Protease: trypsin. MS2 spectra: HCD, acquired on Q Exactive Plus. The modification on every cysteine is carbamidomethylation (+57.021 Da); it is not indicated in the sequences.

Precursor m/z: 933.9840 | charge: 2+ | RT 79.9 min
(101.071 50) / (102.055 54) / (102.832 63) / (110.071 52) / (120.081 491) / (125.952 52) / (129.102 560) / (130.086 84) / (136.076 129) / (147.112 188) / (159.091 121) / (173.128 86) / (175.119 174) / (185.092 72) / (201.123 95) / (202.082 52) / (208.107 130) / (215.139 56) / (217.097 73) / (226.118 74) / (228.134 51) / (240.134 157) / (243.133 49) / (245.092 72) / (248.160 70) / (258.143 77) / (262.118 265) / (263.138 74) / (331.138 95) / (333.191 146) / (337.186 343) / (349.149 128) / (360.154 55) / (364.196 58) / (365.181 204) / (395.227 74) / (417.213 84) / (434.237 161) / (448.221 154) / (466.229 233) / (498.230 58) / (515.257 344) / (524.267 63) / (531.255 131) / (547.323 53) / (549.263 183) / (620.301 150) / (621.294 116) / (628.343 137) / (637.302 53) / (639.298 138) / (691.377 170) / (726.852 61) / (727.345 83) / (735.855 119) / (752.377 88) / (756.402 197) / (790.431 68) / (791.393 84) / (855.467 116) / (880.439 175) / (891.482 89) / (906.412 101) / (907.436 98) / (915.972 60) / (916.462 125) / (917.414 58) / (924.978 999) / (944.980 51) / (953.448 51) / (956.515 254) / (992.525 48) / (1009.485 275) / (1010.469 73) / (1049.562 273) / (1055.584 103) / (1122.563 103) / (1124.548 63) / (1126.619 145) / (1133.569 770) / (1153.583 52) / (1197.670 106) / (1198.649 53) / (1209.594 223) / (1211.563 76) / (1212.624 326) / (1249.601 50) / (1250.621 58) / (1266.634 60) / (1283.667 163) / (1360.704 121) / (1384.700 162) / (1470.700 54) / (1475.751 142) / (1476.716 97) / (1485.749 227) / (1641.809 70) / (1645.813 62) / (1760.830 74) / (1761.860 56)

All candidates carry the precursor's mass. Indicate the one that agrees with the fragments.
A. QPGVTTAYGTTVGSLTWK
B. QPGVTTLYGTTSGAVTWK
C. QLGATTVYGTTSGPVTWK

A (QPGVTTAYGTTVGSLTWK). The matched b and y ions number 14 for A, 7 for B and 3 for C.

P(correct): 99%
Marked peaks:
101.071 → a1
129.102 → y1-H2O
130.086 → y1-NH3
136.076 → imm(Y)
147.112 → y1
159.091 → imm(W)
208.107 → b2-H2O
226.118 → b2
240.134 → int(GVT-H2O)
258.143 → int(GVT)
333.191 → y2
364.196 → b4-H2O
365.181 → b4-NH3
417.213 → y3-NH3
434.237 → y3
466.229 → b5-NH3
547.323 → y4
691.377 → y6
790.431 → y7
891.482 → y8
924.978 → precursor-H2O++
992.525 → y9
1049.562 → y10
1212.624 → y11
1266.634 → y12-NH3
1283.667 → y12
1384.700 → y13
1485.749 → y14